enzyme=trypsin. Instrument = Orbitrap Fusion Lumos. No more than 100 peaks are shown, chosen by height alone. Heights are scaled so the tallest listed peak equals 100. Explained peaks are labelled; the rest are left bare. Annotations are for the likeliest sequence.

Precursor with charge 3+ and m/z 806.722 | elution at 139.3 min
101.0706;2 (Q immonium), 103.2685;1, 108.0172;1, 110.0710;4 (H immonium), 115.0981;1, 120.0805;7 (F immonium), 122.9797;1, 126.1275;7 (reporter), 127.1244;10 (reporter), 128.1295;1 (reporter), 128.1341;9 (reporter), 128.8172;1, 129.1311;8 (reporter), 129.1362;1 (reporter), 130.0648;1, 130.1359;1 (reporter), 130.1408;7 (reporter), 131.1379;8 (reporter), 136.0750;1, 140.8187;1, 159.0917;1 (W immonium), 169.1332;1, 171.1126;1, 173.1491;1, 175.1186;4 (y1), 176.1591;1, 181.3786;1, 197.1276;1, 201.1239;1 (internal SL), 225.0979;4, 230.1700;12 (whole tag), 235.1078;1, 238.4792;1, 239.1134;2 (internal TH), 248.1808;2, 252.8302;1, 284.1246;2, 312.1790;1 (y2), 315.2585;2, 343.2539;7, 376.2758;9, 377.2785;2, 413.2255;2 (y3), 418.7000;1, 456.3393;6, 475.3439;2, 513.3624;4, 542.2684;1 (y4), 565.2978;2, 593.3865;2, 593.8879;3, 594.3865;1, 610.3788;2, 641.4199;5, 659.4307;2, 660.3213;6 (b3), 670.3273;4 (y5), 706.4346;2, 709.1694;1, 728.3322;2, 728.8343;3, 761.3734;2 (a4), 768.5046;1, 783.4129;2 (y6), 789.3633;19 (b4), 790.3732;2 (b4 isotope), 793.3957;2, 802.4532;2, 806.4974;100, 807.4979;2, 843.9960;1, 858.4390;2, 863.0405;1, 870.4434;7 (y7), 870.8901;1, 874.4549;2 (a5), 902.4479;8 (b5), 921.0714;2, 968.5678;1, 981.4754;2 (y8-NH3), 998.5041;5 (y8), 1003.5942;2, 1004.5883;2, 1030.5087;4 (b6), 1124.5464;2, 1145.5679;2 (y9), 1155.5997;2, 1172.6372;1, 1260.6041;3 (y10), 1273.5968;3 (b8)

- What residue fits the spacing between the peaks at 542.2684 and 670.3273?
  Peak-to-peak difference 128.0589; matches glutamine (Q), residue mass 128.0586.

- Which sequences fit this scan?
  #1 (+229.16)-DWEELQQDFQSLQETHR, 99%

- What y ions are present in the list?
  y1, y2, y3, y4, y5, y6, y7, y8, y9 and y10.

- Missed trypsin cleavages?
  No site was missed.

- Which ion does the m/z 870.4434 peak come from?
  What appears at m/z 870.4434 is y7, namely the last 7 residues (SLQETHR), charge 1+.

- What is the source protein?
  Transmembrane protein 120A (TMEM120A, A0ABI7WFB6), residues 15 to 31.